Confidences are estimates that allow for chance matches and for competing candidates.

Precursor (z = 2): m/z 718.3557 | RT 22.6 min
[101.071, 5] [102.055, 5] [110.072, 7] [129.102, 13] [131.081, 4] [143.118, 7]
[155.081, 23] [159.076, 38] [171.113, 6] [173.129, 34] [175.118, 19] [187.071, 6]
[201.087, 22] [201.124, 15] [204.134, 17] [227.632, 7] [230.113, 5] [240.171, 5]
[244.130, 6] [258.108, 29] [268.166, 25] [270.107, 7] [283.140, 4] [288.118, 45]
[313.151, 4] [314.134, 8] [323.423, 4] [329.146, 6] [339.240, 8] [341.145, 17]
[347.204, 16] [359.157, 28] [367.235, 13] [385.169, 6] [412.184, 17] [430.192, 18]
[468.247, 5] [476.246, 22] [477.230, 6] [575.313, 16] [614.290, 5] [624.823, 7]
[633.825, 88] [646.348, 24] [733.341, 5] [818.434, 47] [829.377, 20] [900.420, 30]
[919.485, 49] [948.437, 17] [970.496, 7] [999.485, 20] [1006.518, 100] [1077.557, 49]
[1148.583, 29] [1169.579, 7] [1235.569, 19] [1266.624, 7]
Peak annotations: 175.118 = y1 +R, 347.204 = y3 +AT, 476.246 = y4 +E, 575.313 = y5 +V, 646.348 = y6 +A, 818.434 = y8 +TA, 919.485 = y9 +T, 1006.518 = y10 +S, 1077.557 = y11 +A, 1148.583 = y12 +A, 159.076 = b2 +TG, 288.118 = b3 +E, 359.157 = b4 +A, 430.192 = b5 +A, 270.107 = b3-H2O, 341.145 = b4-H2O, 412.184 = b5-H2O, 131.081 = a2, 187.071 = internal GE, 201.087 = internal EA, 230.113 = internal AAS, 244.130 = internal TAA, 258.108 = internal GEA, 329.146 = internal GEAA, 102.055 = immonium E
ID: TGEAASTTAAVEATR - 99%
Modifications: none | Molecular formula: C57H98N18O25 | Calculated monoisotopic mass: 1434.6951 Da | Explained intensity: 58% | Protein: Lipoprotein (MXAN_3045, Q1D7W9) | Taxon: Myxococcus xanthus
Probable co-eluting peptide: AVPGLVASQHSGEGK, 2+, precursor 718.88. Ions: 171.113 = b2, 204.134 = y2, 268.166 = b3, 477.230 = y5, 614.290 = y6, 829.377 = y8, 900.420 = y9, 999.485 = y10

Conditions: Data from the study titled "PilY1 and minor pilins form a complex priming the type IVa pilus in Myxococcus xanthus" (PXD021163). The sample was prepared from Myxococcus xanthus DK 1622. The sample: strain: DK1622 derivative. Protease for the digest: trypsin. Recorded on Q Exactive.